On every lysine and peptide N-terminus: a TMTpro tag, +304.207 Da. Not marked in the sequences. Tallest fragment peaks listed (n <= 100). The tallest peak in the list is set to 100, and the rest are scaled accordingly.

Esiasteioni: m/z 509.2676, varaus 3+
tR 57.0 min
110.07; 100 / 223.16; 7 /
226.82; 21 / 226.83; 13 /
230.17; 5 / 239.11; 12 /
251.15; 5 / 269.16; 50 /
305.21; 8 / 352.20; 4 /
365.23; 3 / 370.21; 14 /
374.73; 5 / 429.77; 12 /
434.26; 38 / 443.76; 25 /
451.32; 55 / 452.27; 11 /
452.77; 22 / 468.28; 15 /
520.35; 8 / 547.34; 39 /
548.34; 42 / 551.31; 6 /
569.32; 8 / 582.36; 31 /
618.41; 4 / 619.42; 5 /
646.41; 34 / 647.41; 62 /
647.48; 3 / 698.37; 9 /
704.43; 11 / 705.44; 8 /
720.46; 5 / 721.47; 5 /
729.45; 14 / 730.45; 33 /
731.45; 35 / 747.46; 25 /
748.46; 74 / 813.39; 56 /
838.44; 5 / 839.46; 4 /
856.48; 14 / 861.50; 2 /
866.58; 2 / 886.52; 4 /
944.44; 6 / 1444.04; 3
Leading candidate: YTEDMMK
Confidence: 99%
Mods: only the fixed ones
Molecular formula: C54[13C]14H110N10[15N]4O20S2
Calculated monoisotopic mass: 1524.7813 Da
Intensity explained: 20%
Cleavages seen: 6 of 6
Protein: Acriflavin resistance protein (acrD, Q6MP63)
Position in protein: 693-699
Order not fixed by the main ion series: none
Ion assignments: 813.39: b4; 451.32: y1; 582.36: y2; 468.28: b1; 698.37: b3; 569.32: b2; 305.21: whole tag; 944.44: b5; 551.31: b2-H2O

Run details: Source organism: Bdellovibrio bacteriovorus HD100. The sample: strain: HD100 and K-12 MG1655; material: cell pellet; genotype: wild type; medium: Ca/HEPES buffer. Digestion: trypsin. Tandem mass spectra were obtained on Orbitrap Fusion Lumos.